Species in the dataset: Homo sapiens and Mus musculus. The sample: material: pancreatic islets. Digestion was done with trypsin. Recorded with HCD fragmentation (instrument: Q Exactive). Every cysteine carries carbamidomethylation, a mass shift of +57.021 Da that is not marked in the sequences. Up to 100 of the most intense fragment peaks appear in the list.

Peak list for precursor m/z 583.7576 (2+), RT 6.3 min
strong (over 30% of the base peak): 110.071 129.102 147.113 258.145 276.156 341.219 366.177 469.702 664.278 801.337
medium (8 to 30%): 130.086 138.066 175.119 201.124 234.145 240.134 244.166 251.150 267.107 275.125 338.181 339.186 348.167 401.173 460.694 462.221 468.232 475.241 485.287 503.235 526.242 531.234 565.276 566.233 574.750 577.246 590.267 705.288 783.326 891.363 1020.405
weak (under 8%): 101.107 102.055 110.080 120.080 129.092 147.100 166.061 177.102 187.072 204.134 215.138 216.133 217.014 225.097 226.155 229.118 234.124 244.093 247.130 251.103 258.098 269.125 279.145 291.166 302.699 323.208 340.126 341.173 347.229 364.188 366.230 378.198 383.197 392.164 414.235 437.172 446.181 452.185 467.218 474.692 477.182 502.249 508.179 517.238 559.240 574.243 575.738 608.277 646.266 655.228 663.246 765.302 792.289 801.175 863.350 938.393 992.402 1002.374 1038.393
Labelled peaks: 366.18 b3; 110.07 imm(H); 469.70 y8++; 801.34 y7; 147.11 y1; 664.28 y6; 129.10 y1-H2O; 258.15 y2-H2O; 276.16 y2; 462.22 y4; 348.17 b3-H2O; 201.12 a2; 577.25 y5; 130.09 y1-NH3; 401.17 y7++; 503.24 b4; 891.36 b8; 574.75 precursor-H2O++; 275.13 internal HH; 783.33 y7-H2O; 338.18 a3; 590.27 b5; 475.24 a4; 460.69 y8-H2O++; 251.15 internal LH; 526.24 y9++; 1020.41 b9; 705.29 b6; 646.27 y6-H2O; 446.18 b8++; 938.39 y8; 477.18 internal HHSN(deam); 225.10 internal HS; 392.16 y7-H2O++; 340.13 internal HSN(deam); 247.13 internal HH-CO; 102.06 imm(E); 187.07 internal GE; 437.17 b8-H2O++; 101.11 imm(K); 992.40 a9; 559.24 y5-H2O; 517.24 y9-H2O++; 229.12 b2
Putative peptide: DLHHSN(deam)GEEK
Confidence: very high, 99%
Lower-ranked matches: none found
Mods: deamidation on N6; Intensity explained: 68%; Bonds covered: 8 of 9; Taxon: Homo sapiens